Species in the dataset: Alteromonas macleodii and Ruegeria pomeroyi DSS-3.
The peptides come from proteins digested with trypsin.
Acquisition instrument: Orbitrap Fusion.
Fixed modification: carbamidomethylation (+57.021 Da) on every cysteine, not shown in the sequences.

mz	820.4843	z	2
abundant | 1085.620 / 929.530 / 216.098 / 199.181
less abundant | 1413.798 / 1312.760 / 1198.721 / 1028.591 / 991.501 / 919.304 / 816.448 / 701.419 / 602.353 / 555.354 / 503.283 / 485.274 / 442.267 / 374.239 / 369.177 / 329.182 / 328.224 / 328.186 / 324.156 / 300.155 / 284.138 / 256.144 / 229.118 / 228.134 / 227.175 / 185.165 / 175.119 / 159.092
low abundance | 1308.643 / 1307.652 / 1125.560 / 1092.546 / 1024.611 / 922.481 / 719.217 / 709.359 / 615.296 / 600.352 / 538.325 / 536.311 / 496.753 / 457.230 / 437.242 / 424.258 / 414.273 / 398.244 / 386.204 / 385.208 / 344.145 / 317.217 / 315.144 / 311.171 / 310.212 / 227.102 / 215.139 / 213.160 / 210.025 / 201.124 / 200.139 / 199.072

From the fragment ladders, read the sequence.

With m/z 820.4843 and charge 2+, the precursor has a neutral mass of 1638.954 Da.

For the y series, read from the C-terminus and start from water plus a proton (19.018):
y? 317.217: +298.199 = a gap of unknown composition
y? 374.239: +57.022 = G
y? 503.283: +129.044 = E
y? 602.353: +99.070 = V
y? 701.419: +99.066 = V
y? 816.448: +115.029 = D
y? 929.530: +113.082 = L/I
y? 1028.591: +99.061 = V
y? 1085.620: +57.029 = G
y? 1312.760: +227.140 = a gap (could be A + R, or L/I + N, or Q + V, in either order)
y? 1413.798: +101.038 = T
Delta (MH+ - last y): 226.16 = a gap consistent with L/I + L/I

Starting from a proton (1.007), the b series reads from the N-terminus:
b2 227.175: +226.168 = a gap consistent with L/I + L/I
b3 328.224: +101.049 = T
b4 442.267: +114.043 = N
b5 555.354: +113.087 = L/I

The steps fix <226.168>TNLGVLDVVEG<298.199>, where a mass stands for residues that they leave open. I and L are not distinguished.

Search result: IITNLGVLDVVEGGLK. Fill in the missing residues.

226.168 = II (calculated 226.168)
298.199 = GLK (calculated 298.200)
Calculated mass 1638.956 Da; observed 1638.954 Da.

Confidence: 0.99
Annotated peaks: int. VL-CO (185.165), a2 (199.181), int. NL-CO (200.139), int. LD-CO (201.124), int. VL (213.160), int. IT (215.139), int. TN (216.098), b2 (227.175), int. NL (228.134), int. LD (229.118), b3-H2O (310.212), int. ITN-H2O (311.171), y3 (317.217), int. VLD (328.186), b3 (328.224), int. ITN (329.182), y4 (374.239), int. GVLD (385.208), int. TNLG (386.204), a4 (414.273), b4-H2O (424.258), b4 (442.267), y5-H2O (485.274), y5 (503.283), b5-NH3 (538.325), b5 (555.354), y6 (602.353), y7 (701.419), y8 (816.448), y9 (929.530), y10 (1028.591), y11 (1085.620), y13 (1312.760), y14 (1413.798)